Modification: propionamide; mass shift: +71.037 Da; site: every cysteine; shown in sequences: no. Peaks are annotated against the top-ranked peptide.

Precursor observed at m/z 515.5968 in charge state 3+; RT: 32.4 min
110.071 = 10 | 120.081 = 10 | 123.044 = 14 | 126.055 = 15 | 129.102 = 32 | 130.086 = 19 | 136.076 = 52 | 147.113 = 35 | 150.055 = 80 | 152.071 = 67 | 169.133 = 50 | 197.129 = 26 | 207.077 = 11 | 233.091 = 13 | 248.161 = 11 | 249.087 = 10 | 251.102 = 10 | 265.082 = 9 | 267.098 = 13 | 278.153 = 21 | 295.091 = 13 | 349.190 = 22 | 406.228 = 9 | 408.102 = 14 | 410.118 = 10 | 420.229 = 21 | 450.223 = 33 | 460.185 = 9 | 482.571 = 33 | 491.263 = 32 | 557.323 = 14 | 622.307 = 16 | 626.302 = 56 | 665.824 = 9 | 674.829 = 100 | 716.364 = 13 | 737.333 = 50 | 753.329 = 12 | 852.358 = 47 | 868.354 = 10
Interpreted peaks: 147.113 is y1 | 248.161 is y2 | 406.228 is y4 | 716.364 is y6 | 626.302 is y11^2 | 674.829 is y12^2 | 450.223 is y12^3 | 482.571 is y13^3 | 197.129 is b2 | 129.102 is y1-18 | 130.086 is y1-17 | 665.824 is y12-18^2 | 169.133 is a2 | 110.071 is immonium H | 120.081 is immonium F | 136.076 is immonium Y
Rank 1: VPPPAETHFYSATK (prob. 90%)
Monoisotopic mass: 1543.7671 Da | Mass error: +1.0 ppm | Bond coverage: 7 of 13

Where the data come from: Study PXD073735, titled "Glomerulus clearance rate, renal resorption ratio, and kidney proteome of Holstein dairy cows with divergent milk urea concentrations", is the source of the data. The sample was taken from Bos taurus. Sample details: strain: German Holstein; material: kidney cortex and medulla; medium: total mixed ration, 15% crude protein. The peptides come from proteins digested with trypsin. Note that the instrument was Q Exactive HF.